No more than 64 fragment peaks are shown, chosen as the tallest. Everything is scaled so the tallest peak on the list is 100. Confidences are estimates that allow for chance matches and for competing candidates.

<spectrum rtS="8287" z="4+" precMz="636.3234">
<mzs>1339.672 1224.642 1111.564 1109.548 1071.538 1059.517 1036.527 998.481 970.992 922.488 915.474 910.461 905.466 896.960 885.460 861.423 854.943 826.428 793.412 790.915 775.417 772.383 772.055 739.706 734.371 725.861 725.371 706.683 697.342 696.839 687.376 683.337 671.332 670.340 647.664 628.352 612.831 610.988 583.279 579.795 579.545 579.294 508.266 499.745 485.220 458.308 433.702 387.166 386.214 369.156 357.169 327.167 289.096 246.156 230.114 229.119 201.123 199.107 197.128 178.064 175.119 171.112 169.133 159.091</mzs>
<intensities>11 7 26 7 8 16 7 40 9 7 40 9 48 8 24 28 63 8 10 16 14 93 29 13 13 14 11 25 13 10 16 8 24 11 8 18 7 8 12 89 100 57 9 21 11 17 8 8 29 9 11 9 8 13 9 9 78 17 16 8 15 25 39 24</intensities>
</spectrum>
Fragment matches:
- y(1), 175.119
- y(3), 386.214
- y(5), 628.352
- y(6), 775.417
- y(7), 922.488
- y(8), 1036.527
- y(12)²⁺, 793.412
- y(14)²⁺, 915.474
- y(16)²⁺, 1059.517
- y(16)³⁺, 706.683
- y(17)³⁺, 739.706
- y(18)³⁺, 772.055
- y(18)⁴⁺, 579.294
- b(2), 229.119
- y(7)-NH3, 905.466
- y(11)-H2O²⁺, 687.376
- y(15)-NH3²⁺, 970.992
- a(2), 201.123
- internal PVC(cam)Q, 485.220
- y(18)⁴⁺ iso1, 579.545
- y(18)⁴⁺ iso2, 579.795
Best hit: DIPVC(cam)QPFH(cam)LELNFFNKPNR
Assignment confidence: 60%
Runners-up: DIPVC(cam)QPFHLE(cam)LNFFNKPNR (prob. 15%); other (prob. 25%)
The fragments leave the site open.
Neutral mass: 2541.264 Da

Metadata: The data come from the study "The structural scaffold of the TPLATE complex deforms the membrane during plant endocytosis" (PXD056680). This sample is of Arabidopsis thaliana origin. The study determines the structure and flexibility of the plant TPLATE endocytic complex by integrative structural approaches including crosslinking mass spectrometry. The protease here was trypsin.